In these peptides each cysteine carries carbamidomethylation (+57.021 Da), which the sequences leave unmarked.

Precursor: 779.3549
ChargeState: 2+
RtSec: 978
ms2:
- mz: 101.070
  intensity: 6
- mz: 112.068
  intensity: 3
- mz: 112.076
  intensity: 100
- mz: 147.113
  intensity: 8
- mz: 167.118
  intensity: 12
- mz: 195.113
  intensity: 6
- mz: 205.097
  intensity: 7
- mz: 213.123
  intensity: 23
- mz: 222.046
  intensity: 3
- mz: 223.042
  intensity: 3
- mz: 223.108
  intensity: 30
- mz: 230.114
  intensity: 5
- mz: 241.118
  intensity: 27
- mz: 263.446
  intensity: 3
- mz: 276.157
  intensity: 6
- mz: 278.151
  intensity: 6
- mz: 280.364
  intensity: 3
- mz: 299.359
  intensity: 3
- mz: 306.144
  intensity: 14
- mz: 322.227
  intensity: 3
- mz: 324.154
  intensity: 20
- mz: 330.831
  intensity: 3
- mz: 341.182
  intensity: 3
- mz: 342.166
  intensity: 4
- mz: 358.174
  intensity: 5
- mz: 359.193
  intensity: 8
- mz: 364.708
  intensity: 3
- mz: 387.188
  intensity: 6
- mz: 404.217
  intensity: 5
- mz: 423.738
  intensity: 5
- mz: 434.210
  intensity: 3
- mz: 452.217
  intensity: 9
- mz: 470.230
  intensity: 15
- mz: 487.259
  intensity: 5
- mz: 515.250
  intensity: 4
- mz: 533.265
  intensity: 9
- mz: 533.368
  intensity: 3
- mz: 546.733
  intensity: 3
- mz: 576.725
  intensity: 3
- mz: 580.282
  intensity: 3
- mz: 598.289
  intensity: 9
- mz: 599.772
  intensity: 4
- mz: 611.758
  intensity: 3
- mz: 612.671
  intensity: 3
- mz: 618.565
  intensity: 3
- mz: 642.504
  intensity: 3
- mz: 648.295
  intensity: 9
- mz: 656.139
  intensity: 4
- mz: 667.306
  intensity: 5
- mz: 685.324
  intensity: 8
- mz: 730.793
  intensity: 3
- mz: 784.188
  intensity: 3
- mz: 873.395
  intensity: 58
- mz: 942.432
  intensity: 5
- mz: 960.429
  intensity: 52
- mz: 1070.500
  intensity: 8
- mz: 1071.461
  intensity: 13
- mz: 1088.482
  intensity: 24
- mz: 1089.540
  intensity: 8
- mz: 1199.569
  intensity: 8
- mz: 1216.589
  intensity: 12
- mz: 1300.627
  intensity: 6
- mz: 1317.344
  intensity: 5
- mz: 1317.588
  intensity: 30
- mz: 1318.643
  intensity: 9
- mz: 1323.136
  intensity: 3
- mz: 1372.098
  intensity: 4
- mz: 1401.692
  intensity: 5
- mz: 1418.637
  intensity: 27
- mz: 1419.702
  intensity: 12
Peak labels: y1 = 147.113; y2 = 276.157; y3 = 404.217; y4 = 533.265; y5 = 648.295; y7 = 873.395; y8 = 960.429; y9 = 1088.482; y11 = 1317.588; y12 = 1418.637; b2 = 241.118; b3 = 342.166; b4 = 470.230; b5 = 598.289; b6 = 685.324; y3-NH3 = 387.188; y4-H2O = 515.250; y8-H2O = 942.432; y9-NH3 = 1071.461; y10-H2O++ = 599.772; b2-H2O = 223.108; b3-H2O = 324.154; b4-H2O = 452.217; b5-H2O = 580.282; b6-H2O = 667.306; a1 = 112.076; a2 = 213.123; internal TQ = 230.114; internal TQQ = 358.174; immonium Q = 101.070
Candidate peptides:
1) [Acetyl]-PTTQQSPQDEQEK, secure, 99%
Monoisotopic mass: 1556.6954 Da
Mass error: -0.1 ppm
Cleavages seen: 11 of 12
Species: Homo sapiens

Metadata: Sample: Homo sapiens. Enzyme: trypsin. MS/MS fragmentation: HCD.